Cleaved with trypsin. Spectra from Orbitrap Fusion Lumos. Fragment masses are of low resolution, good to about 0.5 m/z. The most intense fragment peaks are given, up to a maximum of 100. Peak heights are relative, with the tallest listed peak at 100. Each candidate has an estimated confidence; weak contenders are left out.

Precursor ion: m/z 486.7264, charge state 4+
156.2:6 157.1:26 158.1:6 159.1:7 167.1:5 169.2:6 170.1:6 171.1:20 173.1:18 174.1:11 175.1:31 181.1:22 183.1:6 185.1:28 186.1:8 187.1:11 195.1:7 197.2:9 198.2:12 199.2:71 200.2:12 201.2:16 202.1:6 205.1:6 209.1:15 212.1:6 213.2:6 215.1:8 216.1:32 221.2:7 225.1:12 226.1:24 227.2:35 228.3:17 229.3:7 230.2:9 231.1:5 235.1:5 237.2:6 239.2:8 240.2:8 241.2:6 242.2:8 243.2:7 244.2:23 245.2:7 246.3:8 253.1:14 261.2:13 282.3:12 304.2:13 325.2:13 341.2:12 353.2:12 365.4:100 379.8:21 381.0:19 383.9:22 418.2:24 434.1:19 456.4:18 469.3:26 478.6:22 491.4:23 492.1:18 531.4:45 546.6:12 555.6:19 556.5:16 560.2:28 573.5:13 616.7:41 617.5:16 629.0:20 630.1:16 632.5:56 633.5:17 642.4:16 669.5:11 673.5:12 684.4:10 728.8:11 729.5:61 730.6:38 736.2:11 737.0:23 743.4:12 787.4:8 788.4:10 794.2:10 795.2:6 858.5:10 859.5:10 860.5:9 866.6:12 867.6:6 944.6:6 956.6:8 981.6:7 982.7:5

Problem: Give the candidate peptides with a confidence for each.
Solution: NEDNSQFKDHPTLNER
Probability correct: 99%

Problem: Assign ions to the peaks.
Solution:
* 175.1 = y1+
* 304.2 = y2+
* 418.2 = y3+
* 531.4 = y4+
* 632.5 = y5+
* 729.5 = y6+
* 365.4 = y6++
* 866.6 = y7+
* 981.6 = y8+
* 555.6 = y9++
* 629.0 = y10++
* 244.2 = b2+
* 560.2 = b5+
* 227.2 = b2-NH3+
* 341.2 = b3-H2O+
* 216.1 = a2+
* 491.4 = y8++ or y12+++
* 633.5 = y5+ 13C
* 867.6 = y7+ 13C
* 982.7 = y8+ 13C